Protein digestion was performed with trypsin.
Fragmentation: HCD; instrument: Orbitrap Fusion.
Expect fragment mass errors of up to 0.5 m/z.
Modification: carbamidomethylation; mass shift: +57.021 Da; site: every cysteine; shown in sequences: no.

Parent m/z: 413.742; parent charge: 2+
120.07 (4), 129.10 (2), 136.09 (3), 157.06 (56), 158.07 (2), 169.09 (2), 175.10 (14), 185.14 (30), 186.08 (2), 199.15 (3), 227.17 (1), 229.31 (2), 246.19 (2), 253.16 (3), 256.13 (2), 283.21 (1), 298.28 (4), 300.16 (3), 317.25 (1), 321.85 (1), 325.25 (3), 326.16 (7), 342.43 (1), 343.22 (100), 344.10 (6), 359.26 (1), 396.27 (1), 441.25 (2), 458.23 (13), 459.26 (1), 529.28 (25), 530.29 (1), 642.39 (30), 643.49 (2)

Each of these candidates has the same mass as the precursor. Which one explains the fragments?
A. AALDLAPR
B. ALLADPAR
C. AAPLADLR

Final answer: B, ALLADPAR.

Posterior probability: 99%
Fragment assignments:
157.06	a2
175.10	y1
185.14	b2
246.19	y2
298.28	b3
325.25	y3-H2O
326.16	y3-NH3
343.22	y3
458.23	y4
459.26	y4 13C
529.28	y5
530.29	y5 13C
642.39	y6
643.49	y6 13C